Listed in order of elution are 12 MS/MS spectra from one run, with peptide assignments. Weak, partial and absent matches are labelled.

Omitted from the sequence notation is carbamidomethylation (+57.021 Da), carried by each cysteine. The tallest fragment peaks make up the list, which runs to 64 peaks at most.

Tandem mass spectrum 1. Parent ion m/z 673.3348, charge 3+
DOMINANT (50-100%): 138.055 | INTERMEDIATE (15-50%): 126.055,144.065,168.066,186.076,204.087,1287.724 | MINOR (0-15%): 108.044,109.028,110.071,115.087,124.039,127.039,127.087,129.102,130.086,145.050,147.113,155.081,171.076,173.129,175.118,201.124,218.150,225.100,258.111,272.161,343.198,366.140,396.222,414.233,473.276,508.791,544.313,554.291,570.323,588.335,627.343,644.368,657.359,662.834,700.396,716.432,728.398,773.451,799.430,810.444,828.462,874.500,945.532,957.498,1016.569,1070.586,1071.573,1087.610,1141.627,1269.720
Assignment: SLAAATGKQELAK and O-linked sugar of composition HexNAc2Hex2 (+730.264 Da), position not fixed by the fragments
Posterior probability: 90%
Ions assigned: 147.113: y1; 218.150: y2; 588.335: y5; 716.432: y6; 773.451: y7; 874.500: y8; 945.532: y9; 473.276: y9²⁺; 1016.569: y10; 508.791: y10²⁺; 1087.610: y11; 544.313: y11²⁺; 201.124: b2; 272.161: b3; 343.198: b4; 414.233: b5; 700.396: b8; 828.462: b9; 957.498: b10; 1070.586: b11; 1141.627: b12; 129.102: y1-H2O; 130.086: y1-NH3; 570.323: y5-H2O; 396.222: b5-H2O; 554.291: b7-H2O; 810.444: b9-H2O; 173.129: a2; 138.055: ox HexNAc fragment; 144.065: ox HexNAc fragment; 168.066: ox HexNAc-2H2O; 186.076: ox HexNAc-H2O; 204.087: ox HexNAc; 366.140: ox HexHexNAc; 644.368: Y0²⁺; 1287.724: Y0; 258.111: QE internal

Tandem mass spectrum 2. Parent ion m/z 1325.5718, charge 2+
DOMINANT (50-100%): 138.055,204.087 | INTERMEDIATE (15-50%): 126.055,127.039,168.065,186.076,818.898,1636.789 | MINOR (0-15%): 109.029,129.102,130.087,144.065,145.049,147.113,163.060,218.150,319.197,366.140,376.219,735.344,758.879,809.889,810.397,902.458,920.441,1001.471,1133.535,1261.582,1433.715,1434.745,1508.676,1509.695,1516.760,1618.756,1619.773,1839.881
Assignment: RN[Glycan:HexNAc2Hex5]VTLDCAQGTAK
Posterior probability: 90%
Mods: an N-glycan of composition HexNAc2Hex5 on N2 | Monoisotopic mass: 2649.1321 Da | Species: Mus musculus
Ions assigned: 147.113: y1; 218.150: y2; 319.197: y3; 376.219: y4; 735.344: y7; 129.102: y1-H2O; 130.087: y1-NH3; 138.055: ox HexNAc fragment; 144.065: ox HexNAc fragment; 168.065: ox HexNAc-2H2O; 186.076: ox HexNAc-H2O; 204.087: ox HexNAc; 366.140: ox HexHexNAc; 818.898: Y1²⁺; 920.441: Y2²⁺; 1001.471: Y3²⁺; 1433.715: Y0; 1636.789: Y1; 1839.881: Y2

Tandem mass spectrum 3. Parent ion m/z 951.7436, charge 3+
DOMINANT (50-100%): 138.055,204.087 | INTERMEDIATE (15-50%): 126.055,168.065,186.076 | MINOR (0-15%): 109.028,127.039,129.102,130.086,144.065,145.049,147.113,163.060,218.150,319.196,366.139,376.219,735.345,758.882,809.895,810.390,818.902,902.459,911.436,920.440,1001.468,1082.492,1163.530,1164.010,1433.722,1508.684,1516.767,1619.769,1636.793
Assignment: RN[Glycan:HexNAc3Hex5]VTLDCAQGTAK
Posterior probability: 90%
Mods: an N-glycan of composition HexNAc3Hex5 on N2 | Monoisotopic mass: 2852.2115 Da | Species: Mus musculus
Ions assigned: 147.113: y1; 218.150: y2; 319.196: y3; 376.219: y4; 735.345: y7; 129.102: y1-H2O; 130.086: y1-NH3; 138.055: ox HexNAc fragment; 144.065: ox HexNAc fragment; 168.065: ox HexNAc-2H2O; 186.076: ox HexNAc-H2O; 204.087: ox HexNAc; 366.139: ox HexHexNAc; 818.902: Y1²⁺; 920.440: Y2²⁺; 1001.468: Y3²⁺; 1082.492: Y4²⁺; 1163.530: Y5²⁺; 1433.722: Y0; 1636.793: Y1

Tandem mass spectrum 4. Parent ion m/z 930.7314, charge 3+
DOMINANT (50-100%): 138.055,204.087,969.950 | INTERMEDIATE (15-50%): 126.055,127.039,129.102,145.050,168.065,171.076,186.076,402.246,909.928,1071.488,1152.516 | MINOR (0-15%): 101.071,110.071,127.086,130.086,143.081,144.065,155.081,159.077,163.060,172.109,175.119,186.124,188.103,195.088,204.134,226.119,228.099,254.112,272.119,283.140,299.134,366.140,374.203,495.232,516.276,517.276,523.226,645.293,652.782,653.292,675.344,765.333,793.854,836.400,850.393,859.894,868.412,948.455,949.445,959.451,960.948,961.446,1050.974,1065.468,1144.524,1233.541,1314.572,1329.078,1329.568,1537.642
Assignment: SRNQN[Glycan:HexNAc2Hex4]STCIGTDLNR
Posterior probability: 90%
Mods: an N-glycan of composition HexNAc2Hex4 on N5 | Monoisotopic mass: 2789.1768 Da | Species: Mus musculus
Ions assigned: 175.119: y1; 402.246: y3; 517.276: y4; 675.344: y6; 948.455: y8; 1233.541: y11-NH3; 138.055: ox HexNAc fragment; 144.065: ox HexNAc fragment; 168.065: ox HexNAc-2H2O; 186.076: ox HexNAc-H2O; 204.087: ox HexNAc; 366.140: ox HexHexNAc; 868.412: Y0²⁺; 969.950: Y1²⁺; 1071.488: Y2²⁺; 1152.516: Y3²⁺; 1314.572: Y5²⁺; 159.077: GT internal; 101.071: Q immonium

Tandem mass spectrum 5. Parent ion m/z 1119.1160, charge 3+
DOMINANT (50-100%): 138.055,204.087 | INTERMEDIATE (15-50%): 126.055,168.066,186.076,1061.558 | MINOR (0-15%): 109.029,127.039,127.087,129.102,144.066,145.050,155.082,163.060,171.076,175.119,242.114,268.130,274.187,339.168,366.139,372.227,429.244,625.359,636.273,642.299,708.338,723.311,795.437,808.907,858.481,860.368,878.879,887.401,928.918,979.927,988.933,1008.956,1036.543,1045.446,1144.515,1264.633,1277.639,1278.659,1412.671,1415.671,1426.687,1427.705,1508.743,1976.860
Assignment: EN[Glycan:HexNAc3Hex6]DTGIVGQHSSCDVR
Posterior probability: 90%
Mods: an N-glycan of composition HexNAc3Hex6 on N2 | Monoisotopic mass: 3354.3298 Da | Species: Mus musculus
Ions assigned: 175.119: y1; 274.187: y2; 636.273: y5; 723.311: y6; 860.368: y7; 1045.446: y9; 1144.515: y10; 1415.671: y13; 708.338: y13²⁺; 138.055: ox HexNAc fragment; 144.066: ox HexNAc fragment; 168.066: ox HexNAc-2H2O; 186.076: ox HexNAc-H2O; 204.087: ox HexNAc; 366.139: ox HexHexNAc; 887.401: Y0²⁺; 988.933: Y1²⁺; 1976.860: Y1

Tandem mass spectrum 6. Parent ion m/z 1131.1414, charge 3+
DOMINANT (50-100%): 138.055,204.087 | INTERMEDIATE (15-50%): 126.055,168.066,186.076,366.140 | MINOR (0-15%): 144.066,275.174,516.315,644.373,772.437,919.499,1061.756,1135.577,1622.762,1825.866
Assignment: SSANQSEFQQQIQK, glycosylated (about 1769 Da of glycan, composition uncertain)
Posterior probability: 90%
Ions assigned: 275.174: y2; 516.315: y4; 644.373: y5; 772.437: y6; 919.499: y7; 1135.577: y9; 138.055: ox HexNAc fragment; 144.066: ox HexNAc fragment; 168.066: ox HexNAc-2H2O; 186.076: ox HexNAc-H2O; 204.087: ox HexNAc; 366.140: ox HexHexNAc; 1622.762: Y0; 1825.866: Y1

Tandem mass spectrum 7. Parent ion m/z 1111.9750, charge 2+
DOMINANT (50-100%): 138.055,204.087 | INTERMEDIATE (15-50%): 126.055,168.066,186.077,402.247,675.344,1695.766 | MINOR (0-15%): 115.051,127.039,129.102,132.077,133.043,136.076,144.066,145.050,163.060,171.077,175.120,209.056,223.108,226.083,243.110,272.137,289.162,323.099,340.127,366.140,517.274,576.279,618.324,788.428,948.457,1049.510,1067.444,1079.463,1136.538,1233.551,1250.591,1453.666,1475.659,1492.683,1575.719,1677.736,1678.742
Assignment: NQN[Glycan:HexNAc2Hex2]STCIGTDLNR
Posterior probability: 90%
Mods: an N-glycan of composition HexNAc2Hex2 on N3 | Monoisotopic mass: 2221.9380 Da | Species: Mus musculus
Ions assigned: 175.120: y1; 289.162: y2; 402.247: y3; 517.274: y4; 618.324: y5; 675.344: y6; 788.428: y7; 948.457: y8; 1049.510: y9; 1136.538: y10; 1250.591: y11; 243.110: b2; 272.137: y2-NH3; 1233.551: y11-NH3; 226.083: b2-NH3; 340.127: b3-NH3; 138.055: ox HexNAc fragment; 144.066: ox HexNAc fragment; 168.066: ox HexNAc-2H2O; 186.077: ox HexNAc-H2O; 204.087: ox HexNAc; 366.140: ox HexHexNAc; 1492.683: Y0; 1695.766: Y1; 133.043: C(cam) immonium

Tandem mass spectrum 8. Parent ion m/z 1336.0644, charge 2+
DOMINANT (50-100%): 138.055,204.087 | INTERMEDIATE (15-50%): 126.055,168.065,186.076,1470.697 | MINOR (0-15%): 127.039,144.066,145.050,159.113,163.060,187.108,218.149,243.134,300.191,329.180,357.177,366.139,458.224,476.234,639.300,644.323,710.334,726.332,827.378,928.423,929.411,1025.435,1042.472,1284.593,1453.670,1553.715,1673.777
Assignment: SVLENTTSYEEAK, glycosylated (about 1200 Da of glycan, composition uncertain)
Posterior probability: 90%
Ions assigned: 218.149: y2; 476.234: y4; 639.300: y5; 726.332: y6; 827.378: y7; 928.423: y8; 1042.472: y9; 1284.593: y11; 187.108: b2; 300.191: b3; 644.323: b6; 329.180: y3-H2O; 458.224: y4-H2O; 1025.435: y9-NH3; 159.113: a2; 138.055: ox HexNAc fragment; 144.066: ox HexNAc fragment; 168.065: ox HexNAc-2H2O; 186.076: ox HexNAc-H2O; 204.087: ox HexNAc; 366.139: ox HexHexNAc; 1470.697: Y0; 1673.777: Y1; 243.134: LE internal; 357.177: LEN internal

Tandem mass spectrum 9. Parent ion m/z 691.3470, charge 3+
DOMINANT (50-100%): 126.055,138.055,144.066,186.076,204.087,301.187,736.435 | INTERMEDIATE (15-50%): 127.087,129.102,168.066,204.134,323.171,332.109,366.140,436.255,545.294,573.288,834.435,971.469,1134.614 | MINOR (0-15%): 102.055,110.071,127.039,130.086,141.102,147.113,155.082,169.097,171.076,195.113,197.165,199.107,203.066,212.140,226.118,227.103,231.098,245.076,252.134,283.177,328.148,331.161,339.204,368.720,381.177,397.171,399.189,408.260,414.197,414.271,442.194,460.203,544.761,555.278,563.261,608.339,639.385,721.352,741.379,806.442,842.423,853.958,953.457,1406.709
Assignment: KSDEIPATEPPQLPGK with O-linked sugar of composition HexNAc1Hex1 (+365.132 Da); the site is not settled
Posterior probability: 90%
Ions assigned: 147.113: y1; 204.134: y2; 301.187: y3; 414.271: y4; 639.385: y6; 736.435: y7; 368.720: y7²⁺; 1134.614: y11; 331.161: b3; 460.203: b4; 573.288: b5; 741.379: b7; 842.423: b8; 971.469: b9; 1406.709: b13; 129.102: y1-H2O; 130.086: y1-NH3; 283.177: y3-H2O; 199.107: b2-NH3; 442.194: b4-H2O; 555.278: b5-H2O; 953.457: b9-H2O; 545.294: a5; 138.055: ox HexNAc fragment; 144.066: ox HexNAc fragment; 168.066: ox HexNAc-2H2O; 186.076: ox HexNAc-H2O; 204.087: ox HexNAc; 366.140: ox HexHexNAc; 853.958: Y0²⁺; 127.087: PG-CO internal; 141.102: PA-CO internal; 155.082: PG internal; 169.097: PA internal; 195.113: PP internal; 203.066: SD internal; 226.118: PQ internal; 227.103: EP internal; 231.098: TE internal; 245.076: DE internal; 323.171: PPQ internal; 328.148: TEP internal; 332.109: SDE internal; 339.204: PQL internal; 399.189: PATE internal; 436.255: PPQL internal; 102.055: E immonium

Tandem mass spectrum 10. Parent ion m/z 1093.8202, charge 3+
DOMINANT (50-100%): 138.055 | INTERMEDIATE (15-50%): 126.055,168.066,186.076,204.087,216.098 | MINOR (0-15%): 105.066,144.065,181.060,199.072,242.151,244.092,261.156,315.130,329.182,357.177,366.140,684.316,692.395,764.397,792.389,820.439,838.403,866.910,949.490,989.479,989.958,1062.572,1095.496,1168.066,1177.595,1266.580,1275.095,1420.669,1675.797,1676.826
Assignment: SQLQDASSGPGTNEDLEQRQFNK with O-linked sugar of composition HexNAc2Hex2 (+730.264 Da); the site is not settled
Posterior probability: 90%
Ions assigned: 261.156: y2; 692.395: y5; 820.439: y6; 949.490: y7; 1062.572: y8; 1177.595: y9; 1420.669: y11; 1675.797: y14; 838.403: y14²⁺; 866.910: y15²⁺; 989.479: y18²⁺; 216.098: b2; 329.182: b3; 199.072: b2-NH3; 138.055: ox HexNAc fragment; 144.065: ox HexNAc fragment; 168.066: ox HexNAc-2H2O; 186.076: ox HexNAc-H2O; 204.087: ox HexNAc; 366.140: ox HexHexNAc; 1275.095: Y0²⁺; 242.151: QL internal; 244.092: QD internal; 315.130: QDA internal; 357.177: LQD internal

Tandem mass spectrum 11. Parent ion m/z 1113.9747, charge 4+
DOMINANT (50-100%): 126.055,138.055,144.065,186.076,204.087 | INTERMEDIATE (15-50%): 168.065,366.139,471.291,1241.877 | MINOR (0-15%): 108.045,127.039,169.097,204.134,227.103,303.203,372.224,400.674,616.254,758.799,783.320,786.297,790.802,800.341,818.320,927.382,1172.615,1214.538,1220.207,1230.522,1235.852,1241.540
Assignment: no peptide assigned

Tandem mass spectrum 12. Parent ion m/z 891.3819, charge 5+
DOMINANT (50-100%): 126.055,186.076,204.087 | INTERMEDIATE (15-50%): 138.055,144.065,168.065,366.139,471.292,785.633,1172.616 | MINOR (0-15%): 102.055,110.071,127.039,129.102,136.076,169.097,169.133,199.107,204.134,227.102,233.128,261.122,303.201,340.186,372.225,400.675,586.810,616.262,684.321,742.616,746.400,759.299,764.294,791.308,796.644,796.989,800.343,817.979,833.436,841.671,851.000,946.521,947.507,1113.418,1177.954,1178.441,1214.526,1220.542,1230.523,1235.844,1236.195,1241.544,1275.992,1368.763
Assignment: not identified

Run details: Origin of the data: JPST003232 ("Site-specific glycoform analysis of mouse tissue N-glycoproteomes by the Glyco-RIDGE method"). The sample material stems from Mus musculus. Tissue proteins digested, glycopeptides enriched and desialylated (sialidase), optionally fractionated on ODS; analysed on monolithic column nanoLC with LTQ Orbitrap Velos, data-dependent HCD. Sample details: material: stomach. The digestion used trypsin. Data were collected on LTQ Orbitrap Velos.